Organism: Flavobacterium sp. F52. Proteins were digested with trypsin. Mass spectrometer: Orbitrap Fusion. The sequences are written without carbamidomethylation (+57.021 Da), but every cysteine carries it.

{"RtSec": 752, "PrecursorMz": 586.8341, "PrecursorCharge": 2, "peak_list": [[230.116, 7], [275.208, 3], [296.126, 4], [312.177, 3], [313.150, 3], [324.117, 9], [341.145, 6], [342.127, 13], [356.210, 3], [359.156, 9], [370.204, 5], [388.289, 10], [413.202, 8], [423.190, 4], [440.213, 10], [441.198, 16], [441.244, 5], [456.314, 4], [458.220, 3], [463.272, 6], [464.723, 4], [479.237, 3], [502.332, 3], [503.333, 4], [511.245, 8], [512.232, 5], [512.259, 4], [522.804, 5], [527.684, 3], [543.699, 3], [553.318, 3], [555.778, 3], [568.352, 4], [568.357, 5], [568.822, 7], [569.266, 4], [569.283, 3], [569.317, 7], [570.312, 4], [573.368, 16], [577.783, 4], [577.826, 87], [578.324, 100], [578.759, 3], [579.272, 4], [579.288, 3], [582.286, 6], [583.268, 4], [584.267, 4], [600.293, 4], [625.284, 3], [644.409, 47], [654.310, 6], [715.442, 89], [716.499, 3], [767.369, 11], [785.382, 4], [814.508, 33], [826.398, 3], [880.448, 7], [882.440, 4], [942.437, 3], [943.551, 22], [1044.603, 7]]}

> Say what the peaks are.
b2 at 230.116, y2 at 275.208, b3-H2O at 341.145, b3-NH3 at 342.127, b3 at 359.156, internal-AANI at 370.204, y3 at 388.289, b4-H2O at 440.213, b4-NH3 at 441.198, b4 at 458.220, y9-H2O++ at 463.272, y4 at 502.332, b5-H2O at 511.245, b5-NH3 at 512.232, y10++ at 522.804, y5 at 573.368, precursor-H2O++ at 577.826, precursor-NH3++ at 578.324, b6-H2O at 582.286, b6-NH3 at 583.268, b6 at 600.293, y6 at 644.409, b7-NH3 at 654.310, y7 at 715.442, b8-H2O at 767.369, b8 at 785.382, y8 at 814.508, b9-H2O at 880.448, y9 at 943.551, y10 at 1044.603

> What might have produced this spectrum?
QTEVAAANIKK
Probability: 99%

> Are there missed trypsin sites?
missed=1; after K10.